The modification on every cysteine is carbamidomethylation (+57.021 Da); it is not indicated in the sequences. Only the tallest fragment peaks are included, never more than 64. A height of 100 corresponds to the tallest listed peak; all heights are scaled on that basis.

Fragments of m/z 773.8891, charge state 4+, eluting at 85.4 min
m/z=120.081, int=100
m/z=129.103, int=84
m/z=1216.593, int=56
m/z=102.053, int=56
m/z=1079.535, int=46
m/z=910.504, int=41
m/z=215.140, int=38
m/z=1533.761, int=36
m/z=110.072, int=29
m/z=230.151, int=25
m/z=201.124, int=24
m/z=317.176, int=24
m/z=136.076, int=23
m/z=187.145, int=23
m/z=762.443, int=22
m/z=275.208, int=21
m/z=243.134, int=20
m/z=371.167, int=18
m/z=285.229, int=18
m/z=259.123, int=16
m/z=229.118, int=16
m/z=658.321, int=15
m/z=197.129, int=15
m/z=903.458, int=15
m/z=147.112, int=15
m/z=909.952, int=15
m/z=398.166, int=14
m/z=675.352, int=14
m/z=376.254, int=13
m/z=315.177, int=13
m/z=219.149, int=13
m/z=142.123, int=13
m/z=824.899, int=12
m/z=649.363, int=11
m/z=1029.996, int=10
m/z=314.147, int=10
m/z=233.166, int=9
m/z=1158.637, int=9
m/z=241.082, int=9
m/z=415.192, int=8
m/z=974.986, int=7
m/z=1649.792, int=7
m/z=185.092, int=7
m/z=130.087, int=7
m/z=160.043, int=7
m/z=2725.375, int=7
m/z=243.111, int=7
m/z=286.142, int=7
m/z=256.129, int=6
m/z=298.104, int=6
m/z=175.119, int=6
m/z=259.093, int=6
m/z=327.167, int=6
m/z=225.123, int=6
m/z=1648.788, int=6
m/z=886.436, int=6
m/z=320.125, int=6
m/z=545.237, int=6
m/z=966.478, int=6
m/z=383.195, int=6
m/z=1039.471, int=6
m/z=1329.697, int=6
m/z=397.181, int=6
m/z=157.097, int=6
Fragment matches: imm E 102.053, imm H 110.072, imm F 120.081, y1-H2O+ 129.103, y1-NH3+ 130.087, y1+ 147.112, a2+ 187.145, b2-H2O+ 197.129, internal IS 201.124, b2+ 215.140, internal EL-H2O 225.123, internal VE 229.118, internal TK 230.151, internal EE-H2O 241.082, internal EL 243.134, internal EE 259.093, y2+ 275.208, internal NAGA 314.147, internal DGF 320.125, y3+ 376.254, b4-NH3+ 383.195, y5+ 649.363, b7-NH3+ 658.321, b7+ 675.352, y6+ 762.443, y14++ 824.899, b9-NH3+ 886.436, b9+ 903.458, y16++ 909.952, y18-H2O++ 1029.996, y9+ 1079.535, y10+ 1216.593, y13+ 1533.761, y14+ 1648.788, y14+ 13C 1649.792
Best candidate: ITNAGAFVELEEGIDGFLHSDDISWTKK (prob. 99%)
Modified residues: none
Theoretical neutral mass: 3091.5138 Da
Error: +4.3 ppm
Share of listed intensity explained: 71%
Bonds covered: 13 of 27
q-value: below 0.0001
Protein: Cytidylate kinase (rpsA, A0A0B7GP67)
Residues: 616-643
Measured neutral mass: 3091.527 Da

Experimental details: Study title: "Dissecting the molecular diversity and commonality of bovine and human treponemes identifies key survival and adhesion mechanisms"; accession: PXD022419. Sample details: material: cell pellet. Protease: trypsin. Instrument | Q Exactive.